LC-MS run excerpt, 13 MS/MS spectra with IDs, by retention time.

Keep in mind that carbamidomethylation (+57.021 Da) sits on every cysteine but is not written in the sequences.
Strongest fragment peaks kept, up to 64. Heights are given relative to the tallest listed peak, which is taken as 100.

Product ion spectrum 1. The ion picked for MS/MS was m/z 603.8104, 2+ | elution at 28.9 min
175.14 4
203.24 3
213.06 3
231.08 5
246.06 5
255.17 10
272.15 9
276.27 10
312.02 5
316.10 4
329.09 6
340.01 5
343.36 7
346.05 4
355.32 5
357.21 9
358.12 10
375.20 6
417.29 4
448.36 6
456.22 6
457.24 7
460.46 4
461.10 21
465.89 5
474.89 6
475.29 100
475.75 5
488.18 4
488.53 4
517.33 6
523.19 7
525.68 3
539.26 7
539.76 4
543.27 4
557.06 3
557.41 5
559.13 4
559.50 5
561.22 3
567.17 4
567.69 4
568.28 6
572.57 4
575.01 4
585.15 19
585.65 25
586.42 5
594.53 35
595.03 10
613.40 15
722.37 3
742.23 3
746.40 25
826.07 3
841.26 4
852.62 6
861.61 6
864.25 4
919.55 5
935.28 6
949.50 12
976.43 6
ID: GAEPPAAGAAAAPR, very strong, 99%
Precursor error: -7.5 ppm
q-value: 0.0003
Protein match: non-specific serine/threonine protein kinase (AB1Y20_005262, A0AB34J621)
Species: Prymnesium parvum
Peak labels:
175.14,y1
255.17,y2-NH3
272.15,y2
343.36,y3
355.32,b4
475.29,y11 2+
523.19,b6
595.03,precursor-H2O 2+
613.40,y7
722.37,b9
852.62,y10
949.50,y11

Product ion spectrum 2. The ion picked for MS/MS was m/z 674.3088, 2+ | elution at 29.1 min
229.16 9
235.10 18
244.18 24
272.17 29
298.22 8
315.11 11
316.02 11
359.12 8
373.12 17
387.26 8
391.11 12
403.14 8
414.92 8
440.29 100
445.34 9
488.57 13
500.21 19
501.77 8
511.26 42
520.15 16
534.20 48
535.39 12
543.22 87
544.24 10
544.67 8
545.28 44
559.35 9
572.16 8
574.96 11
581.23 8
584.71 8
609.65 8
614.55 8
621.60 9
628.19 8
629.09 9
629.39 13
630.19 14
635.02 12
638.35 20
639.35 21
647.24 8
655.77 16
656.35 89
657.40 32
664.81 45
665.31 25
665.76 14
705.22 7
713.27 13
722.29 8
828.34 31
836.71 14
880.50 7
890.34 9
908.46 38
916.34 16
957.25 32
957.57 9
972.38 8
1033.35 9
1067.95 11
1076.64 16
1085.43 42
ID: YVQEDSDAPAPR, very strong, 99%
Precursor error: -5.3 ppm
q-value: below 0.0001
Protein match: Uncharacterized protein (AB1Y20_019188, A0AB34JRM7)
Species: Prymnesium parvum
Peak labels:
235.10,a2
272.17,y2
373.12,b3-H2O
391.11,b3
414.92,y8 2+
440.29,y4
511.26,y5
520.15,b4
543.22,y10 2+
635.02,b5
664.81,precursor-H2O 2+
705.22,b6-NH3
713.27,y7
722.29,b6
828.34,y8
890.34,b8-H2O
908.46,b8
957.25,y9
1085.43,y10

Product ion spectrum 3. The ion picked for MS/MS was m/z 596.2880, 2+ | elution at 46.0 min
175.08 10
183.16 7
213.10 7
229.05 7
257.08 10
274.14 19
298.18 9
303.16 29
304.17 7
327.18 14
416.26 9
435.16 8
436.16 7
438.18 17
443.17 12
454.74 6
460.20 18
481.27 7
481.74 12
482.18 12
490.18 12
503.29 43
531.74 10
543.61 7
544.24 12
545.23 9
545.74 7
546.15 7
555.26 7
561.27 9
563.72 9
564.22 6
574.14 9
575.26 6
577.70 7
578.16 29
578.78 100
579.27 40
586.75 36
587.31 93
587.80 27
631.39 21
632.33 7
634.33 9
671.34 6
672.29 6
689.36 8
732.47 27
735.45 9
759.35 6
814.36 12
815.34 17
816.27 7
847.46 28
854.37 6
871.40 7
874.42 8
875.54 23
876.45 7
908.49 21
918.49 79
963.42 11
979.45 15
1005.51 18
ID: WSADTQSIQR, very strong, 99%
Precursor error: -5.5 ppm
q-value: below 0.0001
Protein match: PX domain-containing protein (AB1Y20_000838, A0AB34K718)
Species: Prymnesium parvum
Peak labels:
175.08,y1
274.14,b2
303.16,y2
327.18,b3-H2O
416.26,y3
460.20,b4
503.29,y4
561.27,b5
587.31,precursor-H2O 2+
631.39,y5
632.33,y5 isotope
671.34,b6-H2O
689.36,b6
732.47,y6
759.35,b7-NH3
847.46,y7
871.40,b8-H2O
918.49,y8
1005.51,y9

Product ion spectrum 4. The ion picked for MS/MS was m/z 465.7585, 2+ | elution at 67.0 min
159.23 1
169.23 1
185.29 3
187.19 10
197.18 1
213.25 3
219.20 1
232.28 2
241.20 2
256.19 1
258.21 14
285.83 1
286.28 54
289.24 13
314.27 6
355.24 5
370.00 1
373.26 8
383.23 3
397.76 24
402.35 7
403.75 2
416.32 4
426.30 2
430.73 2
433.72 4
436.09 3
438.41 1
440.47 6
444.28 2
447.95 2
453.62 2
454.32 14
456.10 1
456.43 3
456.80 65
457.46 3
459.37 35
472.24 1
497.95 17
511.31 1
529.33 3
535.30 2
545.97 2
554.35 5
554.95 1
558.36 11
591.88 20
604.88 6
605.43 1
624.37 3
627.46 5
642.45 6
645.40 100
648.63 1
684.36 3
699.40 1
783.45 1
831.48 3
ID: VWSVGIGGR, very strong, 99%
Precursor error: -6.3 ppm
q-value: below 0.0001
Protein match: Guanine nucleotide-binding protein subunit beta-like protein (AB1Y20_019284, A0AB34JS27)
Species: Prymnesium parvum
Peak labels:
232.28,y2
258.21,a2
286.28,b2
289.24,y3
355.24,b3-H2O
373.26,b3
402.35,y4
416.32,y8 2+
454.32,b4-H2O
456.80,precursor-H2O 2+
459.37,y5
529.33,b5
558.36,y6
624.37,b6-H2O
627.46,y7-H2O
642.45,b6
645.40,y7
831.48,y8

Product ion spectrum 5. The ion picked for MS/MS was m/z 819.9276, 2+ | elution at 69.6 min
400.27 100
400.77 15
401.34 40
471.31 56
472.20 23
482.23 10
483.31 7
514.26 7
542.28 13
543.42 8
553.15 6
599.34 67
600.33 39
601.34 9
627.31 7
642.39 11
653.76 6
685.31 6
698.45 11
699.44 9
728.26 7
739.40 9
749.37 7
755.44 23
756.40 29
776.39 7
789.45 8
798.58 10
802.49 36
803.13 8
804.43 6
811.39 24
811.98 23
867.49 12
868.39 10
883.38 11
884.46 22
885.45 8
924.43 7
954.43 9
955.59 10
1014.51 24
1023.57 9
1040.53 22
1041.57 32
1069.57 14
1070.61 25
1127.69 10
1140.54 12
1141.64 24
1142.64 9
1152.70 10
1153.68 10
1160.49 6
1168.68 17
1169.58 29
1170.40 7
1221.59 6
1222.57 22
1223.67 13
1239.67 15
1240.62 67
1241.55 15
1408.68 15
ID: SLANLADAQGVGAAPAGR, very strong, 99%
Precursor error: -4.8 ppm
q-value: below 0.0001
Protein match: Eukaryotic translation initiation factor 2A (AB1Y20_017683, A0AB34JLY2)
Species: Prymnesium parvum
Peak labels:
400.27,y4
471.31,y5
472.20,y5 isotope
482.23,b5-NH3
542.28,y6
599.34,y7
627.31,y14 2+
685.31,b7
698.45,y8
739.40,b8-NH3
755.44,y9
756.40,b8
776.39,y17 2+
867.49,b9-NH3
883.38,y10
884.46,b9
885.45,b9 isotope
924.43,b10-NH3
954.43,y11
1023.57,b11-NH3
1040.53,b11
1069.57,y12
1140.54,y13
1168.68,b13
1221.59,b14-H2O
1222.57,b14-NH3
1223.67,b14-NH3 isotope
1239.67,b14

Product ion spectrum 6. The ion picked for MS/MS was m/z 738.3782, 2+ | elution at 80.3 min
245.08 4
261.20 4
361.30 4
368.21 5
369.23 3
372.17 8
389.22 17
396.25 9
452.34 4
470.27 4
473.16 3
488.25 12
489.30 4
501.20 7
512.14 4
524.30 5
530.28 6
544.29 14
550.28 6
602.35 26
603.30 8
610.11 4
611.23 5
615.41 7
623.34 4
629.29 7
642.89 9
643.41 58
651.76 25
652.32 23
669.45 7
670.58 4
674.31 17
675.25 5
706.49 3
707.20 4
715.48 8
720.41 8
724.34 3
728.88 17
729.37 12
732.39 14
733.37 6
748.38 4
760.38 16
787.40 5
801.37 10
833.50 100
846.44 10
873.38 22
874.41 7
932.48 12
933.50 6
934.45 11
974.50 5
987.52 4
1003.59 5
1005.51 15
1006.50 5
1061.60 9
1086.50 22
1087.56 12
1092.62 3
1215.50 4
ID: MVIEAVPSVEM[Oxidation]VR, very strong, 99%
Precursor error: -7.1 ppm
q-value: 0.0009
Protein match: glutamate-1-semialdehyde 2,1-aminomutase (AB1Y20_012004, A0AB34IPD1)
Species: Prymnesium parvum
Peak labels:
473.16,b4
544.29,b5
550.28,y4
623.34,y11 2+
643.41,b6
729.37,precursor-H2O 2+
833.50,y7
932.48,y8
933.50,y8 isotope
1003.59,y9

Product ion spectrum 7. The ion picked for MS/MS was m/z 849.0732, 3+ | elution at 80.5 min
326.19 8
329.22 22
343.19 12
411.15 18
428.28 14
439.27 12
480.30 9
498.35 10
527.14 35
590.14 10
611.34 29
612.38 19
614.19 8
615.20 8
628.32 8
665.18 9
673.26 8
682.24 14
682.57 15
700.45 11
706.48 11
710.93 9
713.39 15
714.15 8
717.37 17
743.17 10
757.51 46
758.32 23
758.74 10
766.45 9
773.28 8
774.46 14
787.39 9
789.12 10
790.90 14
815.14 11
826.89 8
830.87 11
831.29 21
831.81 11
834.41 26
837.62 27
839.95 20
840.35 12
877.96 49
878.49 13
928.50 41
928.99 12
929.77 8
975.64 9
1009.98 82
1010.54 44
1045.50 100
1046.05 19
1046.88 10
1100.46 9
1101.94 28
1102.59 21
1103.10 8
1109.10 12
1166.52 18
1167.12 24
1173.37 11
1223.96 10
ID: VNELAYTSSFGEYNPGGGKDQIAK, strong, 90%
Precursor error: -6.1 ppm
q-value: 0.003
Protein match: Uncharacterized protein (AB1Y20_023498, A0AB34JDH5)
Species: Prymnesium parvum
Peak labels:
326.19,b3-NH3
343.19,b3
439.27,b4-NH3
527.14,b5
717.37,y14 2+
773.28,b7-H2O
774.46,b7-NH3
790.90,y15 2+
834.41,y16 2+
877.96,y17 2+
878.49,b8
928.50,y18 2+
1009.98,y19 2+
1045.50,y20 2+
1101.94,y21 2+
1166.52,y22 2+
1223.96,y23 2+

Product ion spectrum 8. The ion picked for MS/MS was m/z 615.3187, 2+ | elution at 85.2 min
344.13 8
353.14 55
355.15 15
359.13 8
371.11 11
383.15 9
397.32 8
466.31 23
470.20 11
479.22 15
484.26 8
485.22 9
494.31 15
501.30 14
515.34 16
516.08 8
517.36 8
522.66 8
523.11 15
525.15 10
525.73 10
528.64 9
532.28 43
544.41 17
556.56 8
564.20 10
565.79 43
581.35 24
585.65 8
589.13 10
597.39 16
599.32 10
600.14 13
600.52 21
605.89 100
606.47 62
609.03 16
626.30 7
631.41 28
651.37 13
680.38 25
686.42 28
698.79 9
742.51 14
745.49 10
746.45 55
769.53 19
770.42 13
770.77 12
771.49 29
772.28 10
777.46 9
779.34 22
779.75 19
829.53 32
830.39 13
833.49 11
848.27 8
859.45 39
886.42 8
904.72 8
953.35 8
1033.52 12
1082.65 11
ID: ELQLDVDELR, very strong, 99%
Precursor error: -5.8 ppm
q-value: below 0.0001
Protein match: JmjC domain-containing protein (AB1Y20_004738, A0AB34IXC6)
Species: Prymnesium parvum
Peak labels:
353.14,b3-H2O
371.11,b3
466.31,b4-H2O
484.26,b4
494.31,y8 2+
532.28,y4
581.35,b5-H2O
599.32,b5
605.89,precursor-H2O 2+
631.41,y5
680.38,b6-H2O
746.45,y6
859.45,y7
1082.65,y9-H2O

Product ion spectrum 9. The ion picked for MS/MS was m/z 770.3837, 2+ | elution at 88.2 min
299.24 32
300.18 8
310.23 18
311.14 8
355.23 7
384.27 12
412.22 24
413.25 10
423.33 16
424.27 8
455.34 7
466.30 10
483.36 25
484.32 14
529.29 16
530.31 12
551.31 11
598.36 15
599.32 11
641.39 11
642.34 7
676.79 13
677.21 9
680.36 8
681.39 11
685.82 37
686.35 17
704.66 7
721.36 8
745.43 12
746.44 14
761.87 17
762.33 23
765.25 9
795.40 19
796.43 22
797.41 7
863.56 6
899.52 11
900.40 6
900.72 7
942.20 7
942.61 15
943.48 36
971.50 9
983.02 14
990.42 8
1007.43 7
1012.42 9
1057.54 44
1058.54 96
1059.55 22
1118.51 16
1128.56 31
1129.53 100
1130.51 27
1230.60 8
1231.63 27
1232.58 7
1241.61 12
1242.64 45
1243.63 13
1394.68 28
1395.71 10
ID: VAQLADFDEQLYK, very strong, 99%
Precursor error: -5.7 ppm
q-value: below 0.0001
Protein match: serine--tRNA ligase (AB1Y20_003717, A0AB34J7L4)
Species: Prymnesium parvum
Peak labels:
299.24,b3
310.23,y2
384.27,a4
412.22,b4
423.33,y3
455.34,a5
466.30,b5-NH3
483.36,b5
529.29,y8 2+
551.31,y4
598.36,b6
680.36,y5
685.82,y11 2+
745.43,b7
795.40,y6
942.61,y7
971.50,b9-H2O
1057.54,y8
1128.56,y9
1230.60,b11
1241.61,y10

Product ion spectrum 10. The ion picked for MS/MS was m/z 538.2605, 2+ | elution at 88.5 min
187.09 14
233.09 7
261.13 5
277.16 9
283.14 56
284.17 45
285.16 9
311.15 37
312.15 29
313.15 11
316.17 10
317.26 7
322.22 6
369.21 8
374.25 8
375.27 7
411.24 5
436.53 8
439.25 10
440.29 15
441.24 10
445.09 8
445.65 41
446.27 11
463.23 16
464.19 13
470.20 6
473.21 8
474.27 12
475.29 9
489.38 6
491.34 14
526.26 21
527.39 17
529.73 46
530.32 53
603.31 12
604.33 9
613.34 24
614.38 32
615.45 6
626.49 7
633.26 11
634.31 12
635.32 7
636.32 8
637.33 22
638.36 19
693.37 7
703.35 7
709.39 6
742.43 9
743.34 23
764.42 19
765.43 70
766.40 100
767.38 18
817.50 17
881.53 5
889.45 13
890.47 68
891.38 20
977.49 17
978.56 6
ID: VSFESGFFR, strong, 90%
Precursor error: -6.5 ppm
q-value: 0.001
Protein match: ornithine carbamoyltransferase (AB1Y20_003734, A0AB34J7E8)
Species: Prymnesium parvum
Peak labels:
187.09,b2
316.17,b3-H2O
322.22,y2
445.65,y7 2+
463.23,b4
526.26,y4
529.73,precursor-H2O 2+
613.34,y5
742.43,y6
889.45,y7

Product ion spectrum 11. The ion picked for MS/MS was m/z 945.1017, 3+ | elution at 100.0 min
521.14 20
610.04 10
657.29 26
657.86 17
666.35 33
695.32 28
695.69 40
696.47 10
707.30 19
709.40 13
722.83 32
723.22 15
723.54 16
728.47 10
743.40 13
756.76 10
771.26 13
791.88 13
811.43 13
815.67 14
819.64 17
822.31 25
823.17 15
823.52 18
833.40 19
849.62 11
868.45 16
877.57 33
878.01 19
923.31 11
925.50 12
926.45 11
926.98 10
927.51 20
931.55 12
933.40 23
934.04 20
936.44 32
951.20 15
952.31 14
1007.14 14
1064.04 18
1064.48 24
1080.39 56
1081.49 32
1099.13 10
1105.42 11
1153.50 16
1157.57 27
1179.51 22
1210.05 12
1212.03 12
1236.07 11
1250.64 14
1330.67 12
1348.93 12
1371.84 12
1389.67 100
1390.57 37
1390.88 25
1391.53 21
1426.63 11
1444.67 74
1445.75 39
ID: EGAPLHDIPNGTELPLVEEDGEWCR, strong, 90%
Precursor error: -6.8 ppm
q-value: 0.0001
Protein match: BRCT domain-containing protein (AB1Y20_016326, A0AB34IFW0)
Species: Prymnesium parvum
Peak labels:
521.14,y3
657.29,b13-H2O 2+
666.35,b13 2+
695.32,y11 2+
707.30,y5
722.83,b14 2+
822.31,y6
823.17,y6 isotope
833.40,b8
868.45,b17-H2O 2+
877.57,b17 2+
1064.48,b20 2+
1080.39,y8
1081.49,y8 isotope
1179.51,y9
1389.67,y11
1390.57,y11 isotope
1444.67,b14
1445.75,b14 isotope

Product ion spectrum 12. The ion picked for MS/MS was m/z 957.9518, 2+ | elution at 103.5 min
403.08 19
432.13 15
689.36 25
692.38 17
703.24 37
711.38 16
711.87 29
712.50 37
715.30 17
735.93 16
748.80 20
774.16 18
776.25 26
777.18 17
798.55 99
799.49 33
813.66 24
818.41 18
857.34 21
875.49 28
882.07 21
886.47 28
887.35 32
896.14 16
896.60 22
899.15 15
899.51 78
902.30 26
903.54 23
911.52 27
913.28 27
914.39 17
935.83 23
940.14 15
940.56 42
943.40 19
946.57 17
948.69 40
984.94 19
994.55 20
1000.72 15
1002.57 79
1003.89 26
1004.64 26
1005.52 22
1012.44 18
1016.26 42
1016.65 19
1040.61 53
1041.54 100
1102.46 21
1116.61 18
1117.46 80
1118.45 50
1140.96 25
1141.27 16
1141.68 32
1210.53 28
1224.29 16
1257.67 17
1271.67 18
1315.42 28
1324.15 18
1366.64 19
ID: [Acetyl]-MEEAEAAELTPQAVVER, strong, 90%
Precursor error: -7.8 ppm
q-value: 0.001
Protein match: Pinin/SDK/MemA protein domain-containing protein (AB1Y20_021376, A0AB34JIH7)
Species: Prymnesium parvum
Peak labels:
432.13,b3
703.24,b6
774.16,b7
798.55,y7
799.49,y7 isotope
899.51,y8
948.69,precursor-H2O 2+
994.55,y9-H2O
1012.44,y9
1117.46,b10
1118.45,b10 isotope
1141.68,y10

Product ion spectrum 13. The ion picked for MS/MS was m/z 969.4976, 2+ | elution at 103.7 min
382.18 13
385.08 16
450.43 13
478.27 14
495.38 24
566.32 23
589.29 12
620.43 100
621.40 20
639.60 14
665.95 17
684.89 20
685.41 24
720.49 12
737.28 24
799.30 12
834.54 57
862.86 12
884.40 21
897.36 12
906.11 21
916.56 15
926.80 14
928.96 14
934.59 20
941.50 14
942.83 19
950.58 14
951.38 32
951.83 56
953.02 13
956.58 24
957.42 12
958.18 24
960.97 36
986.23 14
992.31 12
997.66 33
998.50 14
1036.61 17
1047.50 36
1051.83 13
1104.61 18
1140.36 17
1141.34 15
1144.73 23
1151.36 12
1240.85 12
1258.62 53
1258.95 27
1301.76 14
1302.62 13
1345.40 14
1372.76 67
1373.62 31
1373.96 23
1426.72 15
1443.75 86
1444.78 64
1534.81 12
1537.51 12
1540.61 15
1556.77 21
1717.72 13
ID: APVNLANGGFYTISESLGK, very strong, 99%
Precursor error: -4.5 ppm
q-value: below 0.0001
Protein match: Plastid lipid-associated protein/fibrillin conserved domain-containing protein (AB1Y20_004585, A0AB34IXX3)
Species: Prymnesium parvum
Peak labels:
382.18,b4
478.27,b5-NH3
495.38,b5
566.32,b6
620.43,y6
621.40,y6 isotope
720.49,b8-NH3
737.28,b8
834.54,y8
941.50,b10
960.97,precursor-H2O 2+
997.66,y9
998.50,y9 isotope
1104.61,b11
1144.73,y10
1258.62,y12
1301.76,b13-NH3
1302.62,b13-NH3 isotope
1372.76,y13
1373.62,y13 isotope
1426.72,y14-NH3
1443.75,y14
1444.78,y14 isotope
1534.81,b15
1556.77,y15

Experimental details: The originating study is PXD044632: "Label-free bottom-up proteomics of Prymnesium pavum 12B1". Origin (species): Prymnesium parvum. Sample conditions: strain: 12B1; material: lyophilized cell pellet; extract: tryptic peptides (urea/SDS lysate). Cleaved with trypsin. Instrument: Orbitrap Fusion; fragmentation: CID. Fragment m/z values are accurate only to about 0.5.